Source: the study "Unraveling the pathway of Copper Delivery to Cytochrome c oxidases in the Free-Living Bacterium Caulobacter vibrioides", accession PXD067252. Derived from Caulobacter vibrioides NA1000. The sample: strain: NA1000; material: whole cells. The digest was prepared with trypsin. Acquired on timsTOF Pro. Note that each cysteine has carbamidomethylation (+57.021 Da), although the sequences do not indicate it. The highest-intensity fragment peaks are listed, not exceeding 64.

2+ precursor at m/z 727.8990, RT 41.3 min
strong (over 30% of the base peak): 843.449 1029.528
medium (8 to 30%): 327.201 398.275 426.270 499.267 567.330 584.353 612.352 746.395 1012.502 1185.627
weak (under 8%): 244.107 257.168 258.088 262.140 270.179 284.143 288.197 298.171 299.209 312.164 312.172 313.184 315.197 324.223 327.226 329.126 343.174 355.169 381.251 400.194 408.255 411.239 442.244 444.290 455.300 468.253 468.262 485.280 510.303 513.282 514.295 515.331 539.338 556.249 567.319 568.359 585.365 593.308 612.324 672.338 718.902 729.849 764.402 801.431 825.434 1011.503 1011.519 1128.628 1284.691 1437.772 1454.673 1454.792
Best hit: GIVGVWPCAAGVIR
Assignment confidence: 99%
PTMs: only the fixed ones
Formula: C66H107N19O16S
Mass error: -2.0 ppm
Backbone bonds with an ion: 8 of 13
From protein: Type I protein secretion ATP-binding protein RsaD (rsaD, A0A0H3C5F7)
Taxon: Caulobacter vibrioides
Neutral mass: 1453.783 Da
Order not fixed by the main ion series: G1-I2, C8-A9, G11-R14
Fragment assignments:
444.290	y4
515.331	y5
746.395	y7
843.449	y8
1029.528	y9
1185.627	y11
593.308	y11²⁺
1284.691	y12
270.179	b3
327.201	b4
426.270	b5
612.352	b6
1011.503	b10
1012.502	y9-NH3
408.255	b5-H2O
299.209	a4
398.275	a5
584.353	a6
718.902	precursor-H2O²⁺
1454.792	precursor
258.088	int. PC
329.126	int. PCA
343.174	int. GVW
442.244	int. VGVW